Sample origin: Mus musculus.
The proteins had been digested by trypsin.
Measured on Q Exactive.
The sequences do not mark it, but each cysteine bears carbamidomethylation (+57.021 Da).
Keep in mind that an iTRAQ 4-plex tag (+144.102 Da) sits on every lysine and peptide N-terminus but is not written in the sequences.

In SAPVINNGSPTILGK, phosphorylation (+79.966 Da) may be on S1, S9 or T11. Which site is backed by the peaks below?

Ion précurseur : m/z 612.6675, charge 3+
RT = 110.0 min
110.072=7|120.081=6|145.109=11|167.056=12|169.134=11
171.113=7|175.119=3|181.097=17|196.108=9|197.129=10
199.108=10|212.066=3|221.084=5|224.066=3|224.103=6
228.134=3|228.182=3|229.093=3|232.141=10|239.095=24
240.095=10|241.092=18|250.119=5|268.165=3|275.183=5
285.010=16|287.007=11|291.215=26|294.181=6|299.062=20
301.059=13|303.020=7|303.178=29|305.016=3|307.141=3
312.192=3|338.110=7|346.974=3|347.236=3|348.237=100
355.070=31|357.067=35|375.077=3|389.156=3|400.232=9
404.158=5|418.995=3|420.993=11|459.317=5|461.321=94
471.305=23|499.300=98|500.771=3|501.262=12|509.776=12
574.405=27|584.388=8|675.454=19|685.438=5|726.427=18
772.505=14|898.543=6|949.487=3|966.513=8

The ions y5 at 675.454 and y6 at 772.505 fit S9 and not T11. Judged by b2 at 303.178, b4 at 499.300 and b6 at 726.427, the fit is to S9 and not to S1. SAPVINNGS(+79.97)PTILGK, modified at S9.

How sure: near certain, 99%
Annotated peaks:
intact tag 145.109
int PV-28 169.134
int LG 171.113
int PT-18 181.097
int PV 197.129
int PT 199.108
int IN 228.134
int NN 229.093
b1 232.141
int APV 268.165
a2 275.183
y1 291.215
int PTI-18 294.181
b2 303.178
int PTI 312.192
y2 348.237
b3 400.232
y3 461.321
a4 471.305
b4 499.300
y4 574.405
y5 675.454
b6 726.427
y6 772.505
y8-98 898.543
b9-98 966.513